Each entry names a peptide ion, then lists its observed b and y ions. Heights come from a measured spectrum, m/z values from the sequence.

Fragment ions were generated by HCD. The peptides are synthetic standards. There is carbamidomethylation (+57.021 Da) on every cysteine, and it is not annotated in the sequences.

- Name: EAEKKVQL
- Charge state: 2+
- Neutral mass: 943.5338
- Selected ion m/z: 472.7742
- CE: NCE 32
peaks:
132.1019 = 21.6 (y1)
201.0870 = 100.0 (b2)
260.1605 = 14.9 (y2)
308.2130 = 4.1 (y5(2+))
330.1296 = 8.1 (b3)
343.1976 = 2.7 (b6(2+))
359.2289 = 5.4 (y3)
372.7343 = 21.6 (y6(2+))
407.2269 = 10.8 (b7(2+))
458.2245 = 6.8 (b4)
487.3239 = 24.3 (y4)
586.3195 = 13.5 (b5)
615.4188 = 37.8 (y5)
685.3879 = 25.7 (b6)
744.4614 = 58.1 (y6)
813.4465 = 6.8 (b7)
//

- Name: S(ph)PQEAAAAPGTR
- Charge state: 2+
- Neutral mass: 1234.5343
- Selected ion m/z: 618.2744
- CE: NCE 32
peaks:
175.1190 = 15.0 (y1)
393.1170 = 10.0 (b3)
430.2408 = 29.0 (y4)
501.2780 = 19.0 (y5)
534.7753 = 8.0 (y11(2+))
572.3151 = 25.0 (y6)
643.3522 = 34.0 (y7)
714.3893 = 54.0 (y8)
843.4319 = 100.0 (y9)
971.4905 = 10.0 (y10)
//

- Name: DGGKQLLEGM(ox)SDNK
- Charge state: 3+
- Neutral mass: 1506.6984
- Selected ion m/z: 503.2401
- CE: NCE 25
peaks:
147.1128 = 5.0 (y1)
173.0557 = 4.0 (b2)
261.1557 = 11.0 (y2)
300.1610 = 6.0 (b6(2+))
305.6287 = 3.0 (y5(2+))
334.1394 = 10.0 (y6(2+))
356.7030 = 10.0 (b7(2+))
358.1721 = 3.0 (b4)
376.1827 = 4.0 (y3)
398.6607 = 4.0 (y7(2+))
421.2243 = 6.0 (b8(2+))
449.7351 = 3.0 (b9(2+))
455.2028 = 6.0 (y8(2+))
463.2147 = 17.0 (y4)
486.2307 = 16.0 (b5)
599.3148 = 100.0 (b6)
610.2501 = 8.0 (y5)
667.2715 = 59.0 (y6)
668.3323 = 7.0 (y12(2+))
696.8430 = 3.0 (y13(2+))
712.3988 = 29.0 (b7)
796.3141 = 66.0 (y7)
841.4414 = 5.0 (b8)
898.4629 = 2.0 (b9)
909.3982 = 5.0 (y8)
//

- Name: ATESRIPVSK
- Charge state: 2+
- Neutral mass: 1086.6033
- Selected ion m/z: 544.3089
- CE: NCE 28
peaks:
147.1128 = 41.0 (y1)
173.0921 = 19.0 (b2)
234.1448 = 100.0 (y2)
302.1347 = 1.0 (b3)
329.6796 = 6.0 (b6(2+))
333.2133 = 4.0 (y3)
378.2060 = 17.0 (b7(2+))
393.7452 = 28.0 (y7(2+))
427.7402 = 6.0 (b8(2+))
430.2660 = 40.0 (y4)
458.2665 = 17.0 (y8(2+))
471.2562 = 6.0 (b9(2+))
508.7904 = 40.0 (y9(2+))
543.3501 = 7.0 (y5)
545.2678 = 20.0 (b5)
658.3519 = 45.0 (b6)
699.4512 = 3.0 (y6)
755.4046 = 2.0 (b7)
786.4832 = 15.0 (y7)
854.4730 = 83.0 (b8)
915.5258 = 27.0 (y8)
941.5051 = 32.0 (b9)
1016.5735 = 2.0 (y9)
//

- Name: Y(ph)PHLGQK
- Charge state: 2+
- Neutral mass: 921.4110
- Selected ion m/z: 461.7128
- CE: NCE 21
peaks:
147.1128 = 7.0 (y1)
291.6715 = 100.0 (y5(2+))
332.1928 = 5.0 (y3)
340.1979 = 7.0 (y6(2+))
341.0897 = 7.0 (b2)
445.2769 = 6.0 (y4)
478.1486 = 5.0 (b3)
582.3358 = 12.0 (y5)
591.2327 = 4.0 (b4)
648.2542 = 2.0 (b5)
679.3886 = 2.0 (y6)
776.3127 = 9.0 (b6)
//

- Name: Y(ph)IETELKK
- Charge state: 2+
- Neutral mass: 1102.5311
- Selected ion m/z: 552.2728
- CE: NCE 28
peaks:
147.1128 = 14.0 (y1)
275.2078 = 11.0 (y2)
357.1210 = 24.0 (b2)
374.2160 = 1.0 (y6(2+))
388.2918 = 12.0 (y3)
430.7580 = 8.0 (y7(2+))
486.1636 = 6.0 (b3)
517.3344 = 9.0 (y4)
587.2112 = 4.0 (b4)
618.3821 = 39.0 (y5)
716.2538 = 5.0 (b5)
747.4247 = 100.0 (y6)
829.3380 = 4.0 (b6)
860.5088 = 9.0 (y7)
//

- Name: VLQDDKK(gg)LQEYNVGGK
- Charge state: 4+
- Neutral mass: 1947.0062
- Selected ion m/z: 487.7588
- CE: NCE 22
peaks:
147.1128 = 3.0 (y1)
180.6157 = 4.0 (y4(2+))
204.1343 = 3.0 (y2)
213.1598 = 34.0 (b2)
237.6372 = 3.0 (y5(2+))
261.1557 = 53.0 (y3)
319.1689 = 5.0 (y6(2+))
341.2183 = 5.0 (b3)
352.2012 = 1.0 (b8(3+))
360.2242 = 26.0 (y4)
394.8874 = 5.0 (b9(3+))
437.9016 = 5.0 (b10(3+))
447.7194 = 4.0 (y8(2+))
456.2453 = 7.0 (b4)
474.2671 = 43.0 (y5)
492.2561 = 9.0 (b11(3+))
498.2633 = 15.0 (y12(3+))
504.2614 = 2.0 (y9(2+))
527.7982 = 1.0 (b8(2+))
530.2704 = 10.0 (b12(3+))
536.6057 = 8.0 (y13(3+))
563.2932 = 2.0 (b13(3+))
571.2722 = 1.0 (b5)
579.2918 = 84.0 (y14(3+))
591.8275 = 5.0 (b9(2+))
601.3075 = 2.0 (b15(3+))
616.9865 = 100.0 (y15(3+))
625.3304 = 4.0 (y10(2+))
637.3304 = 18.0 (y6)
656.3488 = 14.0 (b10(2+))
737.8804 = 8.0 (b11(2+))
746.8914 = 4.0 (y12(2+))
766.3730 = 18.0 (y7)
794.9019 = 28.0 (b12(2+))
804.4048 = 17.0 (y13(2+))
868.4341 = 2.0 (y14(2+))
894.4316 = 4.0 (y8)
//